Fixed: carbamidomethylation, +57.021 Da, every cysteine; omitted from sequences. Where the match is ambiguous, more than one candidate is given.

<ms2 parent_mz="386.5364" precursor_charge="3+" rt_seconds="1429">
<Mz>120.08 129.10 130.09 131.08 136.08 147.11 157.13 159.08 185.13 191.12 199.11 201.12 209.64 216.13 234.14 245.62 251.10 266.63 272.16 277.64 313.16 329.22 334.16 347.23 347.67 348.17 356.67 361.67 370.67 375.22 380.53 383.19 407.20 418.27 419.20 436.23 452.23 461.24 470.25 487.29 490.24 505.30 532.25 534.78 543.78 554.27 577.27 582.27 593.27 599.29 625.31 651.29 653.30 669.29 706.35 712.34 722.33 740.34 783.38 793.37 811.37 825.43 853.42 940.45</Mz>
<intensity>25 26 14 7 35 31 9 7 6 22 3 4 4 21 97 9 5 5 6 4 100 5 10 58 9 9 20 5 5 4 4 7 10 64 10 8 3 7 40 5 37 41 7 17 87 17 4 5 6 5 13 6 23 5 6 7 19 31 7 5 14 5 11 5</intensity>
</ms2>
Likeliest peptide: AFRDYSALSK
Estimated probability: 99%
Mass error: -0.3 ppm; Cleavages seen: 9 of 9
Peak identities: 147.11 = y1, 234.14 = y2, 347.23 = y3, 418.27 = y4, 209.64 = y4^2, 505.30 = y5, 783.38 = y7, 470.25 = y8^2, 543.78 = y9^2, 375.22 = b3, 490.24 = b4, 245.62 = b4^2, 653.30 = b5, 740.34 = b6, 370.67 = b6^2, 811.37 = b7, 129.10 = y1-H2O, 130.09 = y1-NH3, 216.13 = y2-H2O, 329.22 = y3-H2O, 201.12 = y4-NH3^2, 487.29 = y5-H2O, 461.24 = y8-H2O^2, 534.78 = y9-H2O^2, 722.33 = b6-H2O, 361.67 = b6-H2O^2, 191.12 = a2, 625.31 = a5, 712.34 = a6, 380.53 = p-H2O^3, 131.08 = int. SA-CO, 157.13 = int. AL-CO, 159.08 = int. SA, 185.13 = int. AL, 251.10 = int. YS, 272.16 = int. SAL, 419.20 = int. FRD, 582.27 = int. FRDY, 120.08 = imm(F), 136.08 = imm(Y)

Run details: The sample: run type: standard. Fragmentation: HCD. The sample consists of synthetic peptides.